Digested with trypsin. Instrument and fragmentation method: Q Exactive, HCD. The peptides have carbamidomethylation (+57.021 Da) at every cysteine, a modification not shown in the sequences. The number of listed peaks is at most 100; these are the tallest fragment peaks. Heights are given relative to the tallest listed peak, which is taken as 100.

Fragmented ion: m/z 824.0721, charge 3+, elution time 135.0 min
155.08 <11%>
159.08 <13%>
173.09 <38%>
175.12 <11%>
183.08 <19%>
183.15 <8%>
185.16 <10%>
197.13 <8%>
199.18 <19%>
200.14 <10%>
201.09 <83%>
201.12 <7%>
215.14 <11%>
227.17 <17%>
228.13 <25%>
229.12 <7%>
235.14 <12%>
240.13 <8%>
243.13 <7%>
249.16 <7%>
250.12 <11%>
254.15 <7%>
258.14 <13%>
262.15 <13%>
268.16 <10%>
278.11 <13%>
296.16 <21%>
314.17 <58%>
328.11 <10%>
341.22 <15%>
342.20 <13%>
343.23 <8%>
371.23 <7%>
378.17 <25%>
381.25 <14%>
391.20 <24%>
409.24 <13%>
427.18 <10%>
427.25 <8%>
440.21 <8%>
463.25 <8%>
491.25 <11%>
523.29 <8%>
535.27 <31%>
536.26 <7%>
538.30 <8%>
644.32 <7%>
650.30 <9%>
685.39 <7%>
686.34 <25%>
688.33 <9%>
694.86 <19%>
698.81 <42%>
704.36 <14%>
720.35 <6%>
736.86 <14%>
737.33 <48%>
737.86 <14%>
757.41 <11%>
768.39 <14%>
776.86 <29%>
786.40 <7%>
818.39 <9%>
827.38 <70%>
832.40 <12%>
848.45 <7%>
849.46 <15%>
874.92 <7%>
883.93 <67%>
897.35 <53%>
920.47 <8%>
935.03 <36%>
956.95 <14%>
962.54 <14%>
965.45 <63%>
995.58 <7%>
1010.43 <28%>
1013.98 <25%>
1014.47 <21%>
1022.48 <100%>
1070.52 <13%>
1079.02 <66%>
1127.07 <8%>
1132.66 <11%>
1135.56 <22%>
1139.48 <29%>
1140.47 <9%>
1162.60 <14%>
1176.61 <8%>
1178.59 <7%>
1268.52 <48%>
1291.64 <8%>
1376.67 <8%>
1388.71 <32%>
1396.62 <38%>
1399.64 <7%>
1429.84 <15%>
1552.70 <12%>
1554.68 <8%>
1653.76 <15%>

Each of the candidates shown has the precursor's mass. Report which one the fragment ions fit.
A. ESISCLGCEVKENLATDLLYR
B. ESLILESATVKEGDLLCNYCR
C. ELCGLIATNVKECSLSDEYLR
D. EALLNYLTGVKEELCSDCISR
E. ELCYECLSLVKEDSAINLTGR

Option D. Counting the matched b and y ions gives 1 for A, 2 for B, 4 for C, 24 for D and 2 for E.

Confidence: confident
Marked peaks: y1 (175.12); y2 (262.15); y4 (535.27); y5 (650.30); y6 (737.33); y7 (897.35); y8 (1010.43); y9 (1139.48); y10 (1268.52); y11 (1396.62); y11++ (698.81); y13 (1552.70); y13++ (776.86); y14 (1653.76); y14++ (827.38); y15++ (883.93); y16++ (965.45); y17++ (1022.48); y18++ (1079.02); y19++ (1135.56); b2 (201.09); b3 (314.17); b4 (427.25); b6 (704.36); y15-H2O++ (874.92); y16-NH3++ (956.95); b2-H2O (183.08); b3-H2O (296.16); b4-H2O (409.24); b5-H2O (523.29); b6-H2O (686.34); a2 (173.09); precursor-NH3+++ (818.39); TG internal (159.08); LT-H2O internal (197.13); LL-CO internal (199.18); LN-CO internal (200.14); IS internal (201.12); LT internal (215.14); LL internal (227.17); LN internal (228.13); KE-H2O internal (240.13); EL internal (243.13); NY-CO internal (250.12); KE internal (258.14); NY internal (278.11); LLN internal (341.22); LTGV internal (371.23); LNY internal (391.20)